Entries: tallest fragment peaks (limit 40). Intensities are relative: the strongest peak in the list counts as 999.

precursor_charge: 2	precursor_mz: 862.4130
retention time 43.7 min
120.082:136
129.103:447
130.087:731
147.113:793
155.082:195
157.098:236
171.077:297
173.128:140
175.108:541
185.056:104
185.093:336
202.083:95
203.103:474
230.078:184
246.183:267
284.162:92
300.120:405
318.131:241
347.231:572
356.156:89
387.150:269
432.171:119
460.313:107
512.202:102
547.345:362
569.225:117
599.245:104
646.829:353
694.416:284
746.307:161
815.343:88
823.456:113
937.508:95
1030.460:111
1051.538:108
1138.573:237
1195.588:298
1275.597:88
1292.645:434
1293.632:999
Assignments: 147.11 [y1 +K] | 246.18 [y2 +V] | 347.23 [y3 +T] | 460.31 [y4 +I] | 547.35 [y5 +S] | 694.42 [y6 +F] | 823.46 [y7 +E] | 937.51 [y8 +N] | 1051.54 [y9 +N] | 1138.57 [y10 +S] | 1195.59 [y11 +G] | 1292.65 [y12 +P] | 646.83 [y12^2] | 203.10 [b2 +TT] | 318.13 [b3 +D] | 432.17 [b4 +N] | 129.10 [y1-H2O] | 130.09 [y1-NH3] | 185.09 [b2-H2O] | 300.12 [b3-H2O] | 512.20 [b5-NH3] | 569.23 [b6-NH3] | 175.11 [a2] | 155.08 [int(PG)] | 202.08 [int(SN)] | 230.08 [int(DN)] | 356.16 [int(NPGS)] | 599.25 [int(PGSNNE)] | 120.08 [immonium F]
Sequences that fit:
1. TTDNPGSNNEFSITVK (confidence 99%)
Chemical formula: C72H114N20O29
Theoretical neutral mass: 1722.8061 Da
Mass error: +3.1 ppm
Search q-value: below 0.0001
Precursor neutral mass: 1722.811 Da

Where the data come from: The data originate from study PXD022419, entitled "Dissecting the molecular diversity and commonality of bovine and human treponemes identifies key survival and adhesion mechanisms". Conditions of this sample: material: cell pellet. Digestion of the proteins employed trypsin. The mass spectrometer used for acquisition was Q Exactive.